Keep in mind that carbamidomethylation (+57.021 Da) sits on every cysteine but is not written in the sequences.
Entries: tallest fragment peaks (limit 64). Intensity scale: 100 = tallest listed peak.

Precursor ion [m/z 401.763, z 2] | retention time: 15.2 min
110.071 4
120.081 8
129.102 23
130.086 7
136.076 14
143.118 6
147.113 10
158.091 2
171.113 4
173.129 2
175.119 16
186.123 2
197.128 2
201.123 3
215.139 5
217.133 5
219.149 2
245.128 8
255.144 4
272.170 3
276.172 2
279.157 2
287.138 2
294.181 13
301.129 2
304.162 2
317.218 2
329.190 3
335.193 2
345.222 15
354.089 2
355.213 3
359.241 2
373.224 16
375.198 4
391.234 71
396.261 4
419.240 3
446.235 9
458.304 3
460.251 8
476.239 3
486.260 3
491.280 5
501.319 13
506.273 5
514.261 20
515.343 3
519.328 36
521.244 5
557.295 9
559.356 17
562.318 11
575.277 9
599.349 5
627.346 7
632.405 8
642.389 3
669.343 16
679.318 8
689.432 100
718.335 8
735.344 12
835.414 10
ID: LGIKPFK [almost certain, 99%]
PTMs: none
Calculated mass: 801.5113 Da
Backbone bonds with an ion: 6 of 6
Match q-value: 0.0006
Observed mass: 801.511 Da
Order not shown by the fragments: none
Peaks accounted for:
y1 147.11
y2 294.18
y3 391.23
y4 519.33
y6 689.43
y6²⁺ 345.22
b2 171.11
y1-H2O 129.10
y1-NH3 130.09
y2-H2O 276.17
y3-H2O 373.22
y4-H2O 501.32
a2 143.12
internal-PF-CO 217.13
internal-PF 245.13
internal-GIKP 396.26
Imm-F 120.08

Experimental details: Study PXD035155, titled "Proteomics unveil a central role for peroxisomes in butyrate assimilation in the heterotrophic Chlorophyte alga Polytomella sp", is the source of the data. Sample organism: Polytomella sp. SAG 198.80. Recorded for this sample: strain: SAG 198.80; material: cells; medium: HBP medium with butyrate (1 gC/L); time: exponential growth phase. The digestion used trypsin. Instrument for these spectra: Q Exactive HF.